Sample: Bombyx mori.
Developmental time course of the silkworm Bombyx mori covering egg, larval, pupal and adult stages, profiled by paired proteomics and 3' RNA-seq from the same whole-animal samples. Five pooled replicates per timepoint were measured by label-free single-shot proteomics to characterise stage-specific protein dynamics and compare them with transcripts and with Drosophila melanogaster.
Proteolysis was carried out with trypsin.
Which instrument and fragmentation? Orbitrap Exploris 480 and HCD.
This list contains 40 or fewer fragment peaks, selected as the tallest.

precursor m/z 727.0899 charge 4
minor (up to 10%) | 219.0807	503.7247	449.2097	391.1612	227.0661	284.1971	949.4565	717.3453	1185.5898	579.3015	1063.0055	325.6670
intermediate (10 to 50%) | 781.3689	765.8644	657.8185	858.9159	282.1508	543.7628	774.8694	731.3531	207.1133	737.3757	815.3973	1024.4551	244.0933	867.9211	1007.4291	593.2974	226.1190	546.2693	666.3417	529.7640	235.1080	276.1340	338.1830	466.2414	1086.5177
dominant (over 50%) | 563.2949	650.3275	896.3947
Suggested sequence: (+43.01)-AIVMAHAPDHVEFSVSFQDMSPQYR (confidence 30%)
Peak identities: FS-28 internal (207.1133), MS internal (219.0807), PQ internal (226.1190), FS internal (235.1080), QD internal (244.0933), FQ internal (276.1340), y4^2 (282.1508), y5^2 (325.6670), y2 (338.1830), FQD internal (391.1612), y3 (466.2414), y8-18^2 (503.7247), b10^2 (543.7628), y4-17 (546.2693), y4 (563.2949), b11^2 (593.2974), y5 (650.3275), b12^2 (657.8185), b6 (666.3417), b13^2 (731.3531), b7 (737.3757), b14-18^2 (765.8644), b14^2 (774.8694), y6 (781.3689), b15-18^2 (815.3973), b16-18^2 (858.9159), b16^2 (867.9211), y7 (896.3947), b9 (949.4565), y8-17 (1007.4291), y8 (1024.4551), b19^2 (1063.0055), b10 (1086.5177), b11 (1185.5898)